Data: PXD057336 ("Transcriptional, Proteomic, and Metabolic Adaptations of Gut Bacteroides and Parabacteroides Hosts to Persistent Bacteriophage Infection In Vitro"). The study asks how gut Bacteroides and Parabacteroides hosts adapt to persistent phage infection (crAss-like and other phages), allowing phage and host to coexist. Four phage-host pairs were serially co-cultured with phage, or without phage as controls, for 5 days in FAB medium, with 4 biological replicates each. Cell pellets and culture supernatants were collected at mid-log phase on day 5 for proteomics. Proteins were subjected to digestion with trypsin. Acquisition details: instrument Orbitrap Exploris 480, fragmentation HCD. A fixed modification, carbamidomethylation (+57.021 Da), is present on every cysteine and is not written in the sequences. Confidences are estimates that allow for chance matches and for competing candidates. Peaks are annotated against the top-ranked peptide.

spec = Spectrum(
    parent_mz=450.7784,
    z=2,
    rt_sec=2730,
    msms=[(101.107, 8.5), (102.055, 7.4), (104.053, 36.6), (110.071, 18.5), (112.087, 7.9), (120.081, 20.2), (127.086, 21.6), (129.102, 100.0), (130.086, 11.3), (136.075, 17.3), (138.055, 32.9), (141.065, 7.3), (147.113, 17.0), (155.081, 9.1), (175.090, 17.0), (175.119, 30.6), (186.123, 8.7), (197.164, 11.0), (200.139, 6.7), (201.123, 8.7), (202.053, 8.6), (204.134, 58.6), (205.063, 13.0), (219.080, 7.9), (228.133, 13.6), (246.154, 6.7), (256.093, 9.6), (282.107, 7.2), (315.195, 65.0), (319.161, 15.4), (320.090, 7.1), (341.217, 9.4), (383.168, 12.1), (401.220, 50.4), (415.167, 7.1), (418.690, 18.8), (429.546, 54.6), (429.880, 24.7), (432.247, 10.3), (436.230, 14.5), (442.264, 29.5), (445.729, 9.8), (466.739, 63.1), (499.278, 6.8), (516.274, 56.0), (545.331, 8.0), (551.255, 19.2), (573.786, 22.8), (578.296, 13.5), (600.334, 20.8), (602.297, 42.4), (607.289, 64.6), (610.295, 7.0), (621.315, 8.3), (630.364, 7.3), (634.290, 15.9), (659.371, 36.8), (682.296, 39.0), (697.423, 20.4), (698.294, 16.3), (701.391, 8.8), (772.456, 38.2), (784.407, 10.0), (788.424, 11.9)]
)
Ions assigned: 147.113 [y1], 204.134 [y2], 319.161 [y3], 432.247 [y4], 545.331 [y5], 659.371 [y6], 772.456 [y7], 697.423 [b6], 129.102 [y1-H2O], 130.086 [y1-NH3], 186.123 [y2-H2O], 101.107 [a1], 442.264 [prec-NH3++]
Candidate sequences:
1) KLNLLDGK (confidence 99%)
Elemental formula: C40H73N11O12
Theoretical neutral mass: 899.5440 Da
Precursor mass error: -2.0 ppm
Bonds covered: 7 of 7
Stretches of unproven order: none